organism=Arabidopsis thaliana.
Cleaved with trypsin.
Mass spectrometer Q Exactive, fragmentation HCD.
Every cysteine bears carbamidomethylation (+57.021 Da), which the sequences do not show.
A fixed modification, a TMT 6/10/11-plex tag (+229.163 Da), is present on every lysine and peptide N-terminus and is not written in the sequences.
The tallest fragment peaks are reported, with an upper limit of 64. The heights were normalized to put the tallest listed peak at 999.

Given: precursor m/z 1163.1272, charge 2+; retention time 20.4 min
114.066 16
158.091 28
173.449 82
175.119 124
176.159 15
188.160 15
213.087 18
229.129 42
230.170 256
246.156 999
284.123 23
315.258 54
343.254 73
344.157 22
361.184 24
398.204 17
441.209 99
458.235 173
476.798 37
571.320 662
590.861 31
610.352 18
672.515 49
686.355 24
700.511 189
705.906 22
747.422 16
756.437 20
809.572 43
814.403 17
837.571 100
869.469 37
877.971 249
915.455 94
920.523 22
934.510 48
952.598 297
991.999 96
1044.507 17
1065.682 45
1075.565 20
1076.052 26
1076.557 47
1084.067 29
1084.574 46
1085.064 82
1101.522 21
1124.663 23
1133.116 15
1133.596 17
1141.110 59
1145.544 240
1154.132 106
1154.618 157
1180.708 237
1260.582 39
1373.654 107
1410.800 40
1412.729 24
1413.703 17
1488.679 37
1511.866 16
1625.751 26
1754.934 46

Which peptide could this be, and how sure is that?
IKHDIDTETQDIPDAR, very high, 99%

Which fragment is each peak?
y1-NH3 (158.091), y1 (175.119), internal PD (213.087), y2-NH3 (229.129), tag ion (230.170), y2 (246.156), internal PDA (284.123), a1 (315.258), b1 (343.254), y3-NH3 (344.157), y3 (361.184), y4-NH3 (441.209), y4 (458.235), y5 (571.320), internal KHD (610.352), a2 (672.515), b2 (700.511), b8^2+ (705.906), b9-H2O^2+ (747.422), a3 (809.572), y7 (814.403), b3 (837.571), b11^2+ (877.971), y8 (915.455), b12^2+ (934.510), b4 (952.598), y15^2+ (991.999), b5 (1065.682), y10 (1145.544), precursor-H2O^2+ (1154.132), precursor-NH3^2+ (1154.618), b6 (1180.708), y11 (1260.582), y12 (1373.654), b8 (1410.800), y13 (1488.679), y14 (1625.751), b11 (1754.934)

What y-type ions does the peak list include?
y1, y2, y3, y4, y5, y7, y8, y10, y11, y12, y13, y14 and y15.